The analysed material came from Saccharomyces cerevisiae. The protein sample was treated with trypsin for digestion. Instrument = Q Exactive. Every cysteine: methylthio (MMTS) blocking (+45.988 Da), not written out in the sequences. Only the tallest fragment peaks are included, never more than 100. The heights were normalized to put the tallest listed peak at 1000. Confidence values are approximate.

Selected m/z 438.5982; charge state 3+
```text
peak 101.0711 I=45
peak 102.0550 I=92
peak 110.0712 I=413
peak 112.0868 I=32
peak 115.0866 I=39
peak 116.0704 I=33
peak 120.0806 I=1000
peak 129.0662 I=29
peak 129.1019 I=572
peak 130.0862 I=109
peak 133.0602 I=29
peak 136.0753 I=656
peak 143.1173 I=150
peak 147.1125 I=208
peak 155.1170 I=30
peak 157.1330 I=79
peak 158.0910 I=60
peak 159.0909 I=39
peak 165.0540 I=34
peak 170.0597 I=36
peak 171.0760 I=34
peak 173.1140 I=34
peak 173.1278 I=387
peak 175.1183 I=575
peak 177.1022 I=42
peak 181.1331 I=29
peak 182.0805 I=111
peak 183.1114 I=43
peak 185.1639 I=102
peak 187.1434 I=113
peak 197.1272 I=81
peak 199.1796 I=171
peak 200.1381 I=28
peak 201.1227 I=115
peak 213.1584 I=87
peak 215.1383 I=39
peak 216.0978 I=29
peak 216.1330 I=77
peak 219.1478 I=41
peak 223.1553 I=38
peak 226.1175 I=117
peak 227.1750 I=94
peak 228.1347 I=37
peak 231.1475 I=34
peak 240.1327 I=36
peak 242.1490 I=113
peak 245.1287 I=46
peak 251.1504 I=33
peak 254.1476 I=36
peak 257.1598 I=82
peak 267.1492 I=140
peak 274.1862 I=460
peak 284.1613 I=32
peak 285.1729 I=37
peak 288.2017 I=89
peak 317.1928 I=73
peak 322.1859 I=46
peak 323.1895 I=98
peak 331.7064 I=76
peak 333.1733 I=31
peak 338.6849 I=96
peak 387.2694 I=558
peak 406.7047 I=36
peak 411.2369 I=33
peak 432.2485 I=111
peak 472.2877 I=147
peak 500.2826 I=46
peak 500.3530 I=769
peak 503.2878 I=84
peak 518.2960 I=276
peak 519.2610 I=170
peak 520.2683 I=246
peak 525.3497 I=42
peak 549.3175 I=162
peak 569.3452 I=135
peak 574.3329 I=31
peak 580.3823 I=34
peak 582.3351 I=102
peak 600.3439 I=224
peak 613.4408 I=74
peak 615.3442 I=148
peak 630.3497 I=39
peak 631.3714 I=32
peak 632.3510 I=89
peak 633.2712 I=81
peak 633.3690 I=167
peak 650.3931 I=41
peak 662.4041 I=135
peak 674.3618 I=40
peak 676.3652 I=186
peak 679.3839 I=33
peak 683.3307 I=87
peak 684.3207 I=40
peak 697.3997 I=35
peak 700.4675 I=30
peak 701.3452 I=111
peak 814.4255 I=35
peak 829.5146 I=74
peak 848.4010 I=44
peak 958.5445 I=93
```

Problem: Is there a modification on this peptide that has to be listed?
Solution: No reportable modification.

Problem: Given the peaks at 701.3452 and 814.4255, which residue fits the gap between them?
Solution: Observed 113.0803, residue mass 113.0841, matched to leucine or isoleucine (L/I).

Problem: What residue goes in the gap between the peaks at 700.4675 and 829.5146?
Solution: Taking the difference yields 129.0471, in agreement with glutamate (E), residue mass 129.0426.

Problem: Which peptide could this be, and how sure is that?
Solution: LNKEESILLVR (confident)

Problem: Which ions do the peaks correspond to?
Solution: 175.1183 y1 +R, 274.1862 y2 +V, 387.2694 y3 +L, 500.3530 y4 +L, 613.4408 y5 +I, 700.4675 y6 +S, 829.5146 y7 +E, 958.5445 y8 +E, 228.1347 b2 +LN, 701.3452 b6, 814.4255 b7 +I, 158.0910 y1-NH3, 257.1598 y2-NH3, 683.3307 b6-H2O, 684.3207 b6-NH3, 200.1381 a2, 102.0550 immonium E, 112.0868 immonium R-NH3

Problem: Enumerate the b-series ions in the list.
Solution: b2, b6 and b7.